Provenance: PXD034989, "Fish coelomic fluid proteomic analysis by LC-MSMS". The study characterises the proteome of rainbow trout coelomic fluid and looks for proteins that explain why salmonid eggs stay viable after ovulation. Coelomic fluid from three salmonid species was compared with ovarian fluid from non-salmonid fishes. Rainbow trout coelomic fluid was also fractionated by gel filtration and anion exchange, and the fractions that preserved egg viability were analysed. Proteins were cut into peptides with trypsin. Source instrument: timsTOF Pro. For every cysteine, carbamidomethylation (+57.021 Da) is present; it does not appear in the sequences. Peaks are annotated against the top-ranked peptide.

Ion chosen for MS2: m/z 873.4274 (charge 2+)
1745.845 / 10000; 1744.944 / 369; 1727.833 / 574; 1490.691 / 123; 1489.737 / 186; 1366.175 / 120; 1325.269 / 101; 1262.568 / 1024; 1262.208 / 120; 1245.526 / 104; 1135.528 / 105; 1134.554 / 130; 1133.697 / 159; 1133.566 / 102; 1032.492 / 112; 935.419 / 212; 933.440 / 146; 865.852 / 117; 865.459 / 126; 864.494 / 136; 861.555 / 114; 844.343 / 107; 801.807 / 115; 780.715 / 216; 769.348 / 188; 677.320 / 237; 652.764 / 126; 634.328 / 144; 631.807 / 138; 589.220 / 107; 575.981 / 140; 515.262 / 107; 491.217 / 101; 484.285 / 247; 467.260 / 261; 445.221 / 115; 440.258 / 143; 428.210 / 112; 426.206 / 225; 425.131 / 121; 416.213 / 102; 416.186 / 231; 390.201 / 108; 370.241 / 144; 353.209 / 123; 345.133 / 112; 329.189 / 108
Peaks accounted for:
935.419: y9
1262.568: y12
370.241: b3
484.285: b4
1245.526: y12-NH3
467.260: b4-NH3
1745.845: parent
What it could be: {"KQLNPTETGEMVAGDR": 0.60}
Observed mass: 1744.840 Da